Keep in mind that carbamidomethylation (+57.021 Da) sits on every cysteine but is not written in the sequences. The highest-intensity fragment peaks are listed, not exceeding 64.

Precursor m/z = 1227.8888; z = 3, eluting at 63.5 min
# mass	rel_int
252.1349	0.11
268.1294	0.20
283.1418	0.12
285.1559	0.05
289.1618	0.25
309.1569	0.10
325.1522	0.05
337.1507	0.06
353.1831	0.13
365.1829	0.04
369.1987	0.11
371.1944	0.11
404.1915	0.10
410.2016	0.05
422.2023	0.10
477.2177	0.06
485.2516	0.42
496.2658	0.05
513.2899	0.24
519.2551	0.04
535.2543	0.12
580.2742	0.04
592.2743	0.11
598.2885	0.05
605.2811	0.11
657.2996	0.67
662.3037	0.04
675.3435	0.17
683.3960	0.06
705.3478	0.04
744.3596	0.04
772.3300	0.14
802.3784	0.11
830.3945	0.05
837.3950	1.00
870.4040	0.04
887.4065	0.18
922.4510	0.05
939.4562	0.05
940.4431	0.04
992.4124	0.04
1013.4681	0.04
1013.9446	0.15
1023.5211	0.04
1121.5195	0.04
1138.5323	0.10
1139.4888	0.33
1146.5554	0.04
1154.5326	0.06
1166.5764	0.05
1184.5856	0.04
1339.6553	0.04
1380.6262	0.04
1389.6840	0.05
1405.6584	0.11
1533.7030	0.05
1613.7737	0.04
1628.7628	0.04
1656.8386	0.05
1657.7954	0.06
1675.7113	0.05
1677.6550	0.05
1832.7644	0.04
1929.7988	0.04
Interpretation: GPQGHQGPAGPP[Oxidation]GPPGPPGPPGVSGGGYDFGYDGDFYR 15%; else GPQGHQGPAGPPGPP[Oxidation]GPPGPPGVSGGGYDFGYDGDFYR 10%; else GPQGHQGPAGPPGPPGPP[Oxidation]GPPGVSGGGYDFGYDGDFYR 10%
Precursor neutral mass: 3680.645 Da
Peaks accounted for, taking the likeliest candidate:
252.1349 → GPP internal
268.1294 → GPP[Oxidation] internal
283.1418 → b3
309.1569 → GPPG internal
325.1522 → GPP[Oxidation]G internal
365.1829 → PP[Oxidation]GP internal
422.2023 → P[Oxidation]GPPG internal
477.2177 → b5
485.2516 → y3
519.2551 → PP[Oxidation]GPPG internal
605.2811 → b6
657.2996 → y5
662.3037 → b7
772.3300 → y6
830.3945 → b9
870.4040 → b10-NH3
887.4065 → b10
992.4124 → y8
1139.4888 → y9
1154.5326 → b13
1405.6584 → b16
1675.7113 → y15

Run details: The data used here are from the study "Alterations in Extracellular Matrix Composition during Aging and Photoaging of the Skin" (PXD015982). The sample material stems from Homo sapiens. Proteins were digested with trypsin. How were the spectra acquired? On LTQ Orbitrap Velos, using HCD.